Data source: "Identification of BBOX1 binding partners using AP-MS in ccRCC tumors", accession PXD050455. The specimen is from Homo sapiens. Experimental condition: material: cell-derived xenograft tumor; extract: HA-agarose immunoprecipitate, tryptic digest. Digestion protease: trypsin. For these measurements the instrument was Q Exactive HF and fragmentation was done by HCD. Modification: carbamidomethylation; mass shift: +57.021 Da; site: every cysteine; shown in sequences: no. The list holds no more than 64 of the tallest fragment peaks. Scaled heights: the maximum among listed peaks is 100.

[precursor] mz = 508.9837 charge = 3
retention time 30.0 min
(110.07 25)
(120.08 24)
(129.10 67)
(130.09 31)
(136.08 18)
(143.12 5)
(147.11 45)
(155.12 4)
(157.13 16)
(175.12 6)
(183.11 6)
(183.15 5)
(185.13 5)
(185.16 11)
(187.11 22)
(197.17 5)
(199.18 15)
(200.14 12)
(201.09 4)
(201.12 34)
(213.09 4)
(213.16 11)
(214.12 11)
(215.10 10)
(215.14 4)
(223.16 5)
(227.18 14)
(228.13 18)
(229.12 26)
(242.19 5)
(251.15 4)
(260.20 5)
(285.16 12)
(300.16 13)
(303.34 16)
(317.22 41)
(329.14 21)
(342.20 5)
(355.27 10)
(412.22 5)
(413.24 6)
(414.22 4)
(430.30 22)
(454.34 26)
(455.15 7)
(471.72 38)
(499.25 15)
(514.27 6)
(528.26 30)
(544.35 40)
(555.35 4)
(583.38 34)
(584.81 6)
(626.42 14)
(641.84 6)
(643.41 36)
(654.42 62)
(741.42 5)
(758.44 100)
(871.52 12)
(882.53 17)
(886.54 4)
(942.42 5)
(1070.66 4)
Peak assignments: 147.11 (y1), 260.20 (y2), 317.22 (y3), 430.30 (y4), 544.35 (y5), 643.41 (y6), 758.44 (y7), 871.52 (y8), 242.19 (b2), 355.27 (b3), 454.34 (b4), 583.38 (b5), 654.42 (b6), 882.53 (b8), 129.10 (y1-H2O), 130.09 (y1-NH3), 741.42 (y7-NH3), 626.42 (a6), 157.13 (int AL-CO), 185.13 (int AL), 185.16 (int LV-CO), 187.11 (int DV-CO), 199.18 (int LL-CO), 200.14 (int NI-CO), 201.09 (int EA), 201.12 (int VE-CO), 213.16 (int LV), 214.12 (int VN), 215.10 (int DV), 227.18 (int LL), 228.13 (int NI), 229.12 (int VE), 285.16 (int NIG), 300.16 (int VEA), 329.14 (int DVN), 342.20 (int LVE), 413.24 (int LVEA)
Interpretation: KLLVEALDVNIGIK [firm, 99%]
Elemental formula: C70H125N17O20
Error: +0.4 ppm
Backbone bonds with an ion: 12 of 13
From protein: Gamma-butyrobetaine dioxygenase (BBOX1, O75936)
Residues: 52-65
Neutral mass: 1523.929 Da
Order taken from the database: K1-L2